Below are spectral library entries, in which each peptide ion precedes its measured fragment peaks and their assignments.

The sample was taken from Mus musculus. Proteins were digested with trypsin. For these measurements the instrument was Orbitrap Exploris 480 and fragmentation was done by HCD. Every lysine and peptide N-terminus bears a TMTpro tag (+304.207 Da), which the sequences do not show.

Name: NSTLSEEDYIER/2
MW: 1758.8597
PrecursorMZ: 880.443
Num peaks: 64
136.08 13 imm(Y)
157.11 2 y1-18
158.09 4 y1-17
175.12 51 y1
175.12 2
217.08 4 int(SE)
230.17 11
233.18 6
249.16 3
258.11 2
269.13 5
287.14 8 y2-17
304.16 4 y2
305.22 6 tag ion
391.26 3 a1
417.25 5 y3
419.26 12 b1
443.14 3
461.15 5 int(SEED)
478.30 3 a2
506.29 7 b2
563.29 4 y4-17
580.31 100 y4
589.33 3 b3-18
607.34 12 b3
678.31 4 y5-17
692.43 4 a4
695.34 21 y5
720.43 16 b4
737.30 2
807.46 8 b5
824.38 12 y6
871.44 4 precursor-18^2+
871.93 8 precursor-17^2+
936.50 6 b6
953.43 4 y7
1040.46 14 y8
1065.54 6 b7
1153.55 10 y9
1180.57 28 b8
1254.59 8 y10
1341.62 11 y11
1343.64 10 b9
1455.67 6
1513.69 3
1527.71 5
1530.72 7
1560.74 3
1569.72 3
1574.75 2
1580.72 4
1581.72 11
1584.73 6
1585.74 10
1586.74 11
1597.74 15
1598.74 37
1599.74 57
1602.75 39
1603.76 50
1604.76 80
1627.74 3
1630.75 3
1631.75 3
Confidence in the match: very high, 99%

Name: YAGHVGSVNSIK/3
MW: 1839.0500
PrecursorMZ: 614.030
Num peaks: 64
120.08 5
136.08 5 imm(Y)
146.06 3
159.09 9
159.11 3
174.09 3 int(NS-28)
175.12 9
184.07 4 int(NS-18)
195.09 4 int(GH)
202.08 4 int(NS)
226.12 5 int(VGS-18)
230.17 11
232.18 3
233.18 5
244.13 3 int(VGS)
286.15 3
301.15 3 int(SVN)
305.22 19 tag ion
353.21 47
366.71 3
367.20 73 b4^2+
388.29 7
402.74 7
408.19 9
416.74 9 b5^2+
418.23 2
426.20 3
435.33 3
440.29 7 a1
445.25 22 b6^2+
451.32 57 y1
468.28 9 b1
473.76 3
474.77 8
479.26 3
479.76 38 b7-18^2+
488.77 17 b7^2+
529.29 6 b8-18^2+
535.82 3
538.80 3
539.32 13 b2
562.35 2
564.41 14 y2
582.88 8
592.89 7
595.32 4 b9^2+
596.29 4
596.34 100 b3
629.83 4 b10-18^2+
651.44 22 y3
705.41 14 a4
733.40 25 b4
748.46 9 y4-17
765.48 21 y4
832.47 3 b5
840.97 3
842.53 3
864.55 7 y5
869.39 3
951.58 6 y6
1008.61 10 y7
1023.64 8
1066.64 5
1107.68 3 y8
Confidence in the match: very high, 99%

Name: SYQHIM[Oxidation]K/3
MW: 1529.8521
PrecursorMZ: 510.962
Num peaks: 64
120.08 21
136.08 21 imm(Y)
157.13 5
158.09 4
175.12 15
206.17 6
209.01 4
223.16 8
230.17 10
233.18 6
251.15 5
276.22 5
279.01 9
305.22 24 tag ion
324.23 5
348.26 5
372.91 16
373.20 4
376.26 5
388.21 6
388.29 9
392.25 17 b1
396.72 7
410.72 33 b4^2+
432.27 16
432.91 36
450.89 28
450.93 12
451.32 35 y1
453.27 10
462.29 10
465.14 7
467.26 6 b5^2+
482.95 5
489.63 7 precursor-64^3+
492.83 5
493.14 11
527.32 8 a2
528.87 13
534.36 53 y2-64
548.38 5
555.31 31 b2
562.36 4
572.34 17
598.36 14 y2
613.33 5
647.45 24 y3-64
654.37 7
655.38 27 a3
663.31 4
670.36 5
676.93 5
682.37 4
683.37 100 b3
711.44 7 y3
784.51 6 y4-64
785.51 6
792.44 9 a4
820.43 16 b4
860.46 7
863.47 4
865.48 4
866.48 5
1156.64 7
Confidence in the match: very high, 99%

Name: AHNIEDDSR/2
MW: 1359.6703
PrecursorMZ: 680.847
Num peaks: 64
158.09 5 y1-17
175.12 15 y1
179.17 2
230.17 4
233.18 6
244.14 2 y2-18
245.13 6 y2-17
252.11 5 int(HN)
257.16 2
262.15 100 y2
272.17 7
305.22 5 tag ion
314.18 11
314.67 2
348.26 5 a1
352.18 2
356.73 3
359.17 2 y3-18
360.15 2 y3-17
370.73 2 b4^2+
376.25 11 b1
377.18 27 y3
393.25 2
435.25 2 b5^2+
451.32 2
474.20 2 y4-18
492.21 8 y4
513.31 10 b2
550.27 2 b7^2+
599.36 2 a3
620.36 5
621.25 4 y5
627.36 11 b3
663.37 3
672.34 4 precursor-17^2+
724.29 4
734.34 4 y6
740.44 7 b4
831.35 5 y7-17
848.38 6 y7
869.49 2 b5
938.40 4
941.42 2
968.41 2 y8-17
984.51 5 b6
985.44 10 y8
1027.44 2
1044.45 2
1056.48 4
1099.54 10 b7
1110.49 3
1128.52 3
1130.52 2
1181.54 3
1182.53 12
1183.53 13
1185.54 4
1188.54 3
1198.55 12
1199.55 41
1200.55 62
1227.55 2
1228.55 3
1229.55 5
Confidence in the match: very high, 99%

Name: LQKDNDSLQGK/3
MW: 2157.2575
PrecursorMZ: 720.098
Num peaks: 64
175.12 26
230.17 76
232.18 18
233.18 48
288.21 46
305.22 62 tag ion
376.29 16
388.29 15
390.31 22 a1
404.29 33
418.30 64 b1
451.32 87 y1
508.34 98 y2
546.36 23 b2
547.35 32 b4^2+
571.26 23
619.38 21 y3-17
636.41 50 y3
661.89 65 b6^2+
675.38 38
691.41 22
705.40 16 b7^2+
705.91 19 b7^2+ isotope
710.95 15
714.43 32 precursor-17^3+
748.47 29
749.49 29 y4
761.94 14 b8^2+
825.98 32 b9^2+
836.52 67 y5
871.00 23 y10^2+
928.04 18
933.55 14
990.07 15
990.56 22
992.07 15
998.58 25
999.08 56
999.58 100
1002.08 51
1002.58 78
1036.59 21
1065.60 24 y7
1162.63 24
1165.63 15
1180.62 14 y8
1181.62 16 y8 isotope
1277.76 15
1279.73 31
1283.73 13
1284.73 17
1285.74 25
1362.75 12
1818.00 15
1819.99 21
1821.98 19
1834.02 24
1836.01 40
1838.01 54
1842.03 21
1844.03 20
1848.04 15
1849.05 25
1850.05 34
Confidence in the match: very high, 99%